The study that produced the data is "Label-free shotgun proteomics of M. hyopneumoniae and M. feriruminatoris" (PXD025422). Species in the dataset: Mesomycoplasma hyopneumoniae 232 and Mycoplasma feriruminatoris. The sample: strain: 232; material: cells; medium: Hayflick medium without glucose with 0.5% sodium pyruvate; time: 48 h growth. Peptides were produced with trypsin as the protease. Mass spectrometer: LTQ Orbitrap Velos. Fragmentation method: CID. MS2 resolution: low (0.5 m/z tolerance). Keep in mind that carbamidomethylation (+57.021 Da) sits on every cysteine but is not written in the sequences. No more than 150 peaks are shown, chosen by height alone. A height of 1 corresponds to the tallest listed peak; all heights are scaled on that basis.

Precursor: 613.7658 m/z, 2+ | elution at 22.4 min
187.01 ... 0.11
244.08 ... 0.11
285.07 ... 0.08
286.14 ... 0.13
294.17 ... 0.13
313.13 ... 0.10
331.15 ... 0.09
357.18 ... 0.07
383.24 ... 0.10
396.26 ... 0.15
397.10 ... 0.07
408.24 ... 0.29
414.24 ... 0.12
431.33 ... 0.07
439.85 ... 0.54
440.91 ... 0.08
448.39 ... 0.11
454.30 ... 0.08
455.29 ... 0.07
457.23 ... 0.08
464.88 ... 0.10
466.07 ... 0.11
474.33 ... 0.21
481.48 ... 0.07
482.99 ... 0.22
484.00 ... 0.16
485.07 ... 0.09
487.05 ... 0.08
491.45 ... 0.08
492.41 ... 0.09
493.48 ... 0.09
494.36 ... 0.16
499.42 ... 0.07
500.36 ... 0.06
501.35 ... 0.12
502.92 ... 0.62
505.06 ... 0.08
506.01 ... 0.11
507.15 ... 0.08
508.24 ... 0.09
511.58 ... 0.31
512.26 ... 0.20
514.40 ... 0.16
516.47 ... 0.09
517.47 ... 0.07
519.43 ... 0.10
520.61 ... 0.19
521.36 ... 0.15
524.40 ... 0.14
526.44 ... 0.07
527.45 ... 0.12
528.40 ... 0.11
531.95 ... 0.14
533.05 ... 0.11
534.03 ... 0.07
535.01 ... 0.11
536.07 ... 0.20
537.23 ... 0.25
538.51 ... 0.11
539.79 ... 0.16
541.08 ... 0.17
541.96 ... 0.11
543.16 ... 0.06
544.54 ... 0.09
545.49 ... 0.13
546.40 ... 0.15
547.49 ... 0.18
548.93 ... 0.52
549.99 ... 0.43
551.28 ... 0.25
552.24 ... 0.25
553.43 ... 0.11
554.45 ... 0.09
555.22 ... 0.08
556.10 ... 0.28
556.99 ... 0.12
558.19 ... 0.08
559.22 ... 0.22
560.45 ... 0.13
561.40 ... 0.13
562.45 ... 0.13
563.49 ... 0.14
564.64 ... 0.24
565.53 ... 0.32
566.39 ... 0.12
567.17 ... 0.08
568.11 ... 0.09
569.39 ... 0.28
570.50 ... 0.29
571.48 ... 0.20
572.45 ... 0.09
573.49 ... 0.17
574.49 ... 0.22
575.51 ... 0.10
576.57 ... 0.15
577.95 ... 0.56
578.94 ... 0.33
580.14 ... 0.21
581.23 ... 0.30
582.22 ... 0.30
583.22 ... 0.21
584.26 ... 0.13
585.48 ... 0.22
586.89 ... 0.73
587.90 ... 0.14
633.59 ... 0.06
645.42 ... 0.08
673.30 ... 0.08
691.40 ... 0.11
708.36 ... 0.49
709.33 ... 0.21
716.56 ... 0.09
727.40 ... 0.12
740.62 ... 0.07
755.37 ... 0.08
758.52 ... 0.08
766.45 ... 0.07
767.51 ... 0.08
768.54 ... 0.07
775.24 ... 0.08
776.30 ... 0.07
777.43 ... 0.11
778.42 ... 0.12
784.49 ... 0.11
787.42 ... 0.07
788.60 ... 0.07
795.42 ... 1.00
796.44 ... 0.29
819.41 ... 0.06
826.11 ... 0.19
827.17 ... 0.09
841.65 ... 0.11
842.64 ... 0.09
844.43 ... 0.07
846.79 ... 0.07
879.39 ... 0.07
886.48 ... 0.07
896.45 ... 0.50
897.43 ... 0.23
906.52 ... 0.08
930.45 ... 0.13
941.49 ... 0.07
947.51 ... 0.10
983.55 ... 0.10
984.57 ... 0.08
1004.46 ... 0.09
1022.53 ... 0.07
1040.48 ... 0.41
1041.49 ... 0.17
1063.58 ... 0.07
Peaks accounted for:
ion	m/z
b2	187.01
b3	244.08
y2	294.17
b4-H2O	313.13
b4	331.15
y3	408.24
b5-H2O	414.24
y4	537.23
b8-NH3	673.30
y6	708.36
y6 13C	709.33
y7	795.42
y7 13C	796.44
b9	819.41
y8-NH3	879.39
y8	896.45
y8 13C	897.43
y9	983.55
y10-H2O	1022.53
y10	1040.48
y10 13C	1041.49
Best candidate: GEGSTSNGENFK [0.99]
Formula: C49H75N15O22 | Monoisotopic mass: 1225.5211 Da | Matched intensity: 20% | Measured neutral mass: 1225.517 Da | Order taken from the database: G1-E2, N7-G8, F11-K12